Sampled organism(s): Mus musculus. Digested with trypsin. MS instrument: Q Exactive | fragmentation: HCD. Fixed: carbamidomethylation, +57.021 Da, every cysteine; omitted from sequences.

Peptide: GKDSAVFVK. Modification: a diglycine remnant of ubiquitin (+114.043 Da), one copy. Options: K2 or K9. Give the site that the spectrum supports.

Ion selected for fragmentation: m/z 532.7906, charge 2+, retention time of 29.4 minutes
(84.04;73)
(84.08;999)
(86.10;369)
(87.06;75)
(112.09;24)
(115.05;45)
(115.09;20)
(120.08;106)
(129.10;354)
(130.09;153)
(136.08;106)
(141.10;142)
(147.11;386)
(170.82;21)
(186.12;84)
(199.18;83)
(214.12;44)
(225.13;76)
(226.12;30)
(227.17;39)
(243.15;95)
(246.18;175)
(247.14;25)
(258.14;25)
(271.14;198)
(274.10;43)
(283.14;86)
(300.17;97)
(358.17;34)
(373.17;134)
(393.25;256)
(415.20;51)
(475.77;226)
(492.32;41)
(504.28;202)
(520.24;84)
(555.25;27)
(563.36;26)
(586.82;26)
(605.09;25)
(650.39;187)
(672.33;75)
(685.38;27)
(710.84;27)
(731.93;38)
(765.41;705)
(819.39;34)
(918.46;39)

GK(+114.04)DSAVFVK, with K2 as the site. The modification must be on K2, not on K9, to fit y1 at 147.11, y3 at 393.25 and y7 at 765.41.

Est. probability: 99%
Marked peaks:
imm(K-NH3): 84.08
imm(F): 120.08
y1-H2O: 129.10
y1-NH3: 130.09
y1: 147.11
y2: 246.18
int VF: 247.14
int SAV: 258.14
int DSA: 274.10
b2-NH3: 283.14
b2: 300.17
int K(+114.04)D: 358.17
int DSAV: 373.17
y3: 393.25
y4: 492.32
y8^2: 504.28
b5-H2O: 555.25
y5: 563.36
y6: 650.39
b6: 672.33
y7: 765.41
b7: 819.39
b8: 918.46